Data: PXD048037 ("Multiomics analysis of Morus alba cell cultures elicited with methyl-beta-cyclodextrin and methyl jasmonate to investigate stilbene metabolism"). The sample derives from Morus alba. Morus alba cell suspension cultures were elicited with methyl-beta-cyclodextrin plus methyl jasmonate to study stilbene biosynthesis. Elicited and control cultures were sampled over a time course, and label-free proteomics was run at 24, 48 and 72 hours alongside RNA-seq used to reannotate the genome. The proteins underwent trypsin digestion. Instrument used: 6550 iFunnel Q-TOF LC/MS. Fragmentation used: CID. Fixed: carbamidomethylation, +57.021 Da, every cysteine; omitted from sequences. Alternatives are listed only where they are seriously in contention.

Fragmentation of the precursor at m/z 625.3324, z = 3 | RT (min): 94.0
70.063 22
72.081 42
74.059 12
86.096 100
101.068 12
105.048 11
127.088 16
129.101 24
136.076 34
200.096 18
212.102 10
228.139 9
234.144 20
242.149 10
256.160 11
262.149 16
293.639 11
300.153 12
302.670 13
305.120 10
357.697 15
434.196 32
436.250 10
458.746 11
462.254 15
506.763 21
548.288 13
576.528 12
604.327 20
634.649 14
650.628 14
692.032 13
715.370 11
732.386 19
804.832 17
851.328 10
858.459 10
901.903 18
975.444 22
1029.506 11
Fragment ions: 74.059 [y1 2+ +K] | 234.144 [y2 +S] | 462.254 [y4 +LD] | 604.327 [y6 +AA] | 302.670 [y6 2+] | 732.386 [y7 +Q] | 129.101 [y1-H2O] | 300.153 [int. ALD] | 72.081 [V immonium] | 86.096 [L/I immonium]
Rank 1: VNQIGSITESIQAALDSK (0.90)
Chemical formula: C79H136N22O30 | Theoretical neutral mass: 1872.9793 Da | Mass error: -2.1 ppm | Precursor neutral mass: 1872.975 Da